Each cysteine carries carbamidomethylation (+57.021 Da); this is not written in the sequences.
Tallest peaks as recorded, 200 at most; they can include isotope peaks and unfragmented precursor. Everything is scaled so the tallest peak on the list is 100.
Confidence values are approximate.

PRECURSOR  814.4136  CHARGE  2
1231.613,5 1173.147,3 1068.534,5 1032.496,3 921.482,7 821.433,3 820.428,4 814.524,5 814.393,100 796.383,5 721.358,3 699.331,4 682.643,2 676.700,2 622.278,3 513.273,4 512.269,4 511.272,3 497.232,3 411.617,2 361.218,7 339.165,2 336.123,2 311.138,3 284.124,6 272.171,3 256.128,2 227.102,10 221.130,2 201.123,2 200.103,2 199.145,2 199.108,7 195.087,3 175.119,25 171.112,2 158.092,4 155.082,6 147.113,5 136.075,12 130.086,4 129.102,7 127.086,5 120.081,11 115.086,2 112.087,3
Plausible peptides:
1. IGPEYFTVSATGVMR - 99%
Modified residues: none; Elemental formula: C73H114N18O22S; Theoretical neutral mass: 1626.8076 Da; Cleavages seen: 7 of 14; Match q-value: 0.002; Protein's organism: Chlamydomonas reinhardtii
Peak labels:
ion	m/z
imm(R-NH3)	112.087
imm(F)	120.081
imm(Y)	136.075
y(1)-NH3	158.092
b(2)	171.112
y(1)	175.119
GPE internal	284.124
y(7)	721.358
y(8)	820.428
y(8) 13C	821.433
y(9)	921.482
y(10)	1068.534
y(11)	1231.613

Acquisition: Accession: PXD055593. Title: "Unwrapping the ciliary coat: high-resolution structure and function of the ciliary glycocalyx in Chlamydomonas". The sample analysed here came from Chlamydomonas reinhardtii. Digestion protease: trypsin. How were the spectra acquired? On Q Exactive HF, using HCD.